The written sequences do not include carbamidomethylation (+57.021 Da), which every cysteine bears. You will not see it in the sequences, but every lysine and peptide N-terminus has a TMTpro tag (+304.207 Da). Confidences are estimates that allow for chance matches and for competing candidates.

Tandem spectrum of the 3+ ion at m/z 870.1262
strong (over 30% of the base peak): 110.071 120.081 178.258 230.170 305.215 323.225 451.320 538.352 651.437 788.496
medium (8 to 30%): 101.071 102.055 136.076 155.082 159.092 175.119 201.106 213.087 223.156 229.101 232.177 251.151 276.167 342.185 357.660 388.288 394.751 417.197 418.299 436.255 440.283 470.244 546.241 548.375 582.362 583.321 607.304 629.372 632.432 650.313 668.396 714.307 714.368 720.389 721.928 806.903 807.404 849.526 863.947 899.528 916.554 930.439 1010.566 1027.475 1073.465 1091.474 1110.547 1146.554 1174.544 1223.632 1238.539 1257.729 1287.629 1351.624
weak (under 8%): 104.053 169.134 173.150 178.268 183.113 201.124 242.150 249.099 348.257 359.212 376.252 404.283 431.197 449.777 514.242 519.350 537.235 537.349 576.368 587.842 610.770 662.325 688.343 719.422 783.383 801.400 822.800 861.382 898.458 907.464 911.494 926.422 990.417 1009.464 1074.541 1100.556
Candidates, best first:
  M[Oxidation]M[Oxidation]DFETFLPMLQHISK (confidence 99%)
Modifications: oxidation on M1 and oxidation on M2; Matched intensity: 47%; Bond coverage: 11 of 15; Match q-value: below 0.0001; From protein: Myosin light chain 3 (Myl3, P09542); Location: 117-132; Protein's organism: Mus musculus; Neutral mass: 2607.357 Da
Marked peaks:
m/z 538.352: y2
m/z 120.081: Imm-F
m/z 451.320: y1
m/z 651.437: y3
m/z 110.071: Imm-H
m/z 305.215: whole tag
m/z 788.496: y4
m/z 1287.629: b8-CH4SO
m/z 1257.729: y8
m/z 1351.624: b8
m/z 714.307: b3
m/z 650.313: b3-CH4SO
m/z 1174.544: b7-CH4SO
m/z 1091.474: b6
m/z 394.751: y4++
m/z 629.372: y8++
m/z 470.244: int. PMLQ
m/z 1238.539: b7
m/z 1073.465: b6-H2O
m/z 607.304: int. PMLQH
m/z 1027.475: b6-CH4SO
m/z 720.389: int. PMLQHI
m/z 342.185: int. LPM
m/z 899.528: y5-NH3
m/z 101.071: Imm-Q
m/z 102.055: Imm-E
m/z 916.554: y5
m/z 861.382: b4
m/z 104.053: Imm-M
m/z 926.422: b5-CH4SO
m/z 449.777: y5-H2O++
m/z 990.417: b5

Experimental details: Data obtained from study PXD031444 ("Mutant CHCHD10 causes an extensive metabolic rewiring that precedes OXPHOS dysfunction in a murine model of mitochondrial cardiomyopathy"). Sample: Mus musculus. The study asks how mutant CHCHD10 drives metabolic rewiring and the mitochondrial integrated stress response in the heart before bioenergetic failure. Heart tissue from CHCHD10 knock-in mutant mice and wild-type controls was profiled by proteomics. Conditions of this sample: material: heart. Proteolytic enzyme: trypsin. The instrument was Orbitrap Fusion Lumos, and the fragmentation method was HCD.